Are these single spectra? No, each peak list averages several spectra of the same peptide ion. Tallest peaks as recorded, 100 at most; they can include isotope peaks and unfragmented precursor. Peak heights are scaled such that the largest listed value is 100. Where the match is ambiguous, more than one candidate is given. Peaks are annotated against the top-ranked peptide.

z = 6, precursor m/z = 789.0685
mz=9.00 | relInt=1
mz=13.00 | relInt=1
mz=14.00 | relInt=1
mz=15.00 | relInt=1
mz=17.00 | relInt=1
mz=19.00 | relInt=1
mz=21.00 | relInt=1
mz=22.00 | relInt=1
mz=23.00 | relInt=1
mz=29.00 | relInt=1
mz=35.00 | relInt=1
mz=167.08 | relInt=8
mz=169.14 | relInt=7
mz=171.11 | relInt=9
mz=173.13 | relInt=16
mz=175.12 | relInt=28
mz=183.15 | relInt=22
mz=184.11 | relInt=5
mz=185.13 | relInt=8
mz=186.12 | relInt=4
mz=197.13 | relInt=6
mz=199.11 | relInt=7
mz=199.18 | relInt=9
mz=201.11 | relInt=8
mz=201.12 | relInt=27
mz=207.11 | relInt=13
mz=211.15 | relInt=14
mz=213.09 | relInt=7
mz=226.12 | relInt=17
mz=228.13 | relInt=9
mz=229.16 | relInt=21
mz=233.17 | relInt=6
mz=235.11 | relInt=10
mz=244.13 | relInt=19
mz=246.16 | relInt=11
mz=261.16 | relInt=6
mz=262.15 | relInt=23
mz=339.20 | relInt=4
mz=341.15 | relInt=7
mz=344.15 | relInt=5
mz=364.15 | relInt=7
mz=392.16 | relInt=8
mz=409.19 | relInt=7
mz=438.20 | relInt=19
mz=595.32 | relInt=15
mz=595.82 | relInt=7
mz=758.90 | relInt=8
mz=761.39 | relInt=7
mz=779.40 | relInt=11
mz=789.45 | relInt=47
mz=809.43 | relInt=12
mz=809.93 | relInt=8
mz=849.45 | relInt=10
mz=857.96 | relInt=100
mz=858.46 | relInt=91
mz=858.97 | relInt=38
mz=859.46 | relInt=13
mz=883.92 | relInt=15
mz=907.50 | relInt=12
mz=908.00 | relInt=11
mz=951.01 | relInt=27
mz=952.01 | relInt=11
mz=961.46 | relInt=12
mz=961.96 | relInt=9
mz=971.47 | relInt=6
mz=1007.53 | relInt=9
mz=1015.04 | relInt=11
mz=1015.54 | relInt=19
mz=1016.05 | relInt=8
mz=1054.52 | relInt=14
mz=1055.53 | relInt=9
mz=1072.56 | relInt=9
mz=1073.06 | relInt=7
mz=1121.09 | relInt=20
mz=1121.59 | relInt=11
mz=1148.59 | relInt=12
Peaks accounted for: 175.12 y(1)+, 262.15 y(2)+, 595.32 y(9)++, 758.90 y(12)++, 809.43 y(13)++, 857.96 y(14)++, 907.50 y(15)++, 951.01 y(16)++, 1015.04 y(17)++, 244.13 b(3)+, 961.46 b(17)++, 849.45 y(14)-NH3++, 226.12 b(3)-H2O+, 169.14 internal-VP-CO, 171.11 internal-PT-CO, 197.13 internal-VP, 199.11 internal-PT, 207.11 internal-SF-CO, 228.13 internal-LN, 235.11 internal-SF, 341.15 internal-PQD, 364.15 internal-SFE, 438.20 internal-PPQD, 595.82 y(9)++ 13C, 809.93 y(13)++ 13C, 858.46 y(14)++ 13C, 858.97 y(14)++ 13C2, 859.46 y(14)++ 13C3, 908.00 y(15)++ 13C, 961.96 b(17)++ 13C, 1015.54 y(17)++ 13C, 1016.05 y(17)++ 13C2
Suggested sequence: GVSFEIEHVEKDNPPQDLIDLNPNQSVPTLVDRELTLWESR (prob. 90%)
Modified residues: none
Formula: C208H326N56O70
Calculated mass: 4728.3671 Da
Explained intensity: 61%
Backbone bonds with an ion: 11 of 40
Source protein: Stringent starvation protein A (sspA, P0ACA3)
Position in protein: 33-73
Species: Escherichia coli
Residues the ladder does not order: G1-S3, F4-D17, L18-N24, L30-D32, R33-E39

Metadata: Organism of origin: Escherichia coli. The fragments were produced by HCD.